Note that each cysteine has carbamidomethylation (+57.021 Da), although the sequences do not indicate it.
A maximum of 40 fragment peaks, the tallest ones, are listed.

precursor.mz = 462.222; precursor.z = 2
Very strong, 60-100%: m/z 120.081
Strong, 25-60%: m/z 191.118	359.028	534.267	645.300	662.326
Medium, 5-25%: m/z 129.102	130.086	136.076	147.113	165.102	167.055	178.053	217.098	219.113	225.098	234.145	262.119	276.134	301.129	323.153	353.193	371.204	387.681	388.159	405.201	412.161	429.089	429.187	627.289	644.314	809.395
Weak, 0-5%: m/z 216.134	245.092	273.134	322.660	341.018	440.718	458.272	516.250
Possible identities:
1. [Carbamyl]-AFQYHSK: high
Chemical formula: C42H58N12O12; Theoretical neutral mass: 922.4297 Da; Intensity explained: 69%; Backbone bonds with an ion: 6 of 6; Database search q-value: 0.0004; Neutral mass: 922.429 Da; Stretches of unproven order: none
Peak labels:
120.081 → F immonium
129.102 → y1-H2O
130.086 → y1-NH3
136.076 → Y immonium
147.113 → y1
216.134 → y2-H2O
225.098 → int(HS)
234.145 → y2
262.119 → b2
273.134 → int(YH-CO)
276.134 → int(FQ)
301.129 → int(YH)
322.660 → y5-H2O²⁺
323.153 → y5-NH3²⁺
353.193 → y3-H2O
371.204 → y3
388.159 → int(YHS)
405.201 → y6²⁺
429.187 → int(QYH)
534.267 → y4
644.314 → y5-H2O
645.300 → y5-NH3
662.326 → y5
809.395 → y6

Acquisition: Source organism: Homo sapiens. The sample: material: serum; clinical group: HLA-conferred type 1 diabetes risk; time: time of delivery. Cleavage enzyme: trypsin. Instrument used: Q Exactive HF. Fragmentation used: HCD.